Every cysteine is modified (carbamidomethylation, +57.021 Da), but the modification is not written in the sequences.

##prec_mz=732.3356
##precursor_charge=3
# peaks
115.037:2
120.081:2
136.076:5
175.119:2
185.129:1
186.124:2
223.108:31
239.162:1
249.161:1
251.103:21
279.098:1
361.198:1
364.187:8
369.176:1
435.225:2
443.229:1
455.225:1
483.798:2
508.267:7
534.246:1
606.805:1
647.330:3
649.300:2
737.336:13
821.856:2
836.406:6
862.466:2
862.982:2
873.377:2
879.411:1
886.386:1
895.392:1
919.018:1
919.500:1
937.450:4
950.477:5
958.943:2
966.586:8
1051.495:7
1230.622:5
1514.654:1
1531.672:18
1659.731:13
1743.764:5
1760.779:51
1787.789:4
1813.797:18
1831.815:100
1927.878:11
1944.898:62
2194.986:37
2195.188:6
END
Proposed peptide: not identified
Measured neutral mass: 2193.985 Da

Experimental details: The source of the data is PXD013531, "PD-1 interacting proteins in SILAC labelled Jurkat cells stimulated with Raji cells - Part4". Species sampled: Homo sapiens. The sample: strain: Jurkat T cells with heavy-labelled Raji B cells; material: PD-1-OST affinity-purified complexes from cell lysate; extract: Strep-Tactin affinity purification. Digestion enzyme: trypsin. Data were collected on Orbitrap Fusion Lumos. Fragments with a clear isotope pattern were recalculated as singly charged ions.